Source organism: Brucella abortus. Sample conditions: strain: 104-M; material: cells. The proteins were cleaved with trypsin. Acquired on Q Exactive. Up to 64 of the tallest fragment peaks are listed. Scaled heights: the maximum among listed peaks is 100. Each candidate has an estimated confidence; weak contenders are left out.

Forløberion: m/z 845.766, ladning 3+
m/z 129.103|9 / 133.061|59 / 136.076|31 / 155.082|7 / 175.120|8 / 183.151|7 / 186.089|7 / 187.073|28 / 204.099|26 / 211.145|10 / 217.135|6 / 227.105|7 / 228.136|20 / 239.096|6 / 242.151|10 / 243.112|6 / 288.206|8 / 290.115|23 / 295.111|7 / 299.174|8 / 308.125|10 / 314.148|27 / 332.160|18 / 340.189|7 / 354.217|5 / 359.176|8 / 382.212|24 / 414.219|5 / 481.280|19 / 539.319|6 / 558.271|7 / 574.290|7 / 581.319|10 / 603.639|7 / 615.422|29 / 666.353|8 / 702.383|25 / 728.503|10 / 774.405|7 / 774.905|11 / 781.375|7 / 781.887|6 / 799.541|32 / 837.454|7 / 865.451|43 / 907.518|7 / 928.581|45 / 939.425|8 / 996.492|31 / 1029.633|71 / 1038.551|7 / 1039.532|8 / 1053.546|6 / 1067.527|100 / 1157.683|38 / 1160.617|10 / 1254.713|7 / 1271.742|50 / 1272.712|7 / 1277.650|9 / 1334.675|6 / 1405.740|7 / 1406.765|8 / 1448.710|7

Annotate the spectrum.
y1 133.06, immonium Y 136.08, y2-H2O 186.09, y2-NH3 187.07, y2 204.10, GQI internal 299.17, y3-H2O 314.15, y3 332.16, PEI internal 340.19, QMV internal 359.18, PLGN internal 382.21, PLGNV internal 481.28, b5 539.32, PEIAY internal 574.29, b6 702.38, b14++ 774.41, b14++ isotope 774.91, a7 837.45, b7 865.45, b8 996.49, a9 1039.53, b9 1067.53, b11 1277.65, b12 1334.68, b13 1448.71

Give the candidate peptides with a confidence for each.
KPEIAYYMAPLGNVGQIQMVQAN 99%

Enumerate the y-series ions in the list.
y1, y2 and y3.

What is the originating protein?
NADH-ubiquinone oxidoreductase 39 kd subunit (BAB2_1002, Q2YJP7), residues 45 to 67.